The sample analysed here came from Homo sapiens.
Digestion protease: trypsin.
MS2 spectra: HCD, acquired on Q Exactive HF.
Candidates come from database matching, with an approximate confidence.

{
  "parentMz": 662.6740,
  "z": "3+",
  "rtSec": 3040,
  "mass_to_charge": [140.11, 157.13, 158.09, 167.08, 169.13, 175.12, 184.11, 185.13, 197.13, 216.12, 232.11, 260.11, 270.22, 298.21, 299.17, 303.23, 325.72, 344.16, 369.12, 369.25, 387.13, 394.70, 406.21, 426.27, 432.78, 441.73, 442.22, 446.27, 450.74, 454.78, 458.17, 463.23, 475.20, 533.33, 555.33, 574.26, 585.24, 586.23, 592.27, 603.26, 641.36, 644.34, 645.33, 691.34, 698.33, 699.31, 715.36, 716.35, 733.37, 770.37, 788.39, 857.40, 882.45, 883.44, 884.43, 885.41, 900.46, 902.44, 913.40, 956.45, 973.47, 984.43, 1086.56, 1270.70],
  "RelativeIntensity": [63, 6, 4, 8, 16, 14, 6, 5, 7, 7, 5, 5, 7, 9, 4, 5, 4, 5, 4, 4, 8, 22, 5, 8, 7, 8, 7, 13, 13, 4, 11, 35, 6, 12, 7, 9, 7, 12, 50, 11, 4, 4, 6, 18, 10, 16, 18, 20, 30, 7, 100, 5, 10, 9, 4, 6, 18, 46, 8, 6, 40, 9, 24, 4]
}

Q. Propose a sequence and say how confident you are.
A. QMSGAQIK[Propionyl]IANPVEGSSGR
How sure: fairly confident

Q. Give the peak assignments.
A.
* 157.13 = internal IA-CO
* 158.09 = y1-NH3
* 169.13 = internal PV-CO
* 175.12 = y1
* 185.13 = internal IA
* 197.13 = internal PV
* 232.11 = a2
* 260.11 = b2
* 270.22 = internal IK[Propionyl]-CO
* 298.21 = internal IK[Propionyl]
* 299.17 = internal IAN
* 344.16 = internal SGAQ
* 369.25 = internal K[Propionyl]IA
* 387.13 = b4-NH3
* 394.70 = y8++
* 406.21 = y4
* 426.27 = internal QIK[Propionyl]
* 441.73 = b8-H2O++
* 442.22 = b8-NH3++
* 450.74 = b8++
* 458.17 = b5-NH3
* 463.23 = y5
* 475.20 = b5
* 574.26 = y6-H2O
* 585.24 = b6-H2O
* 586.23 = b6-NH3
* 592.27 = y6
* 603.26 = b6
* 691.34 = y7
* 698.33 = b7-H2O
* 699.31 = b7-NH3
* 716.35 = b7
* 770.37 = y8-H2O
* 788.39 = y8
* 882.45 = b8-H2O
* 883.44 = b8-NH3
* 884.43 = y9-H2O
* 885.41 = y9-NH3
* 900.46 = b8
* 902.44 = y9
* 956.45 = y10-NH3
* 973.47 = y10
* 1086.56 = y11

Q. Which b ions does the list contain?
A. b2, b5, b6, b7 and b8.

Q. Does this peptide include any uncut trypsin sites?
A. No missed cleavages.

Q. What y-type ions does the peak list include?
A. y1, y4, y5, y6, y7, y8, y9, y10 and y11.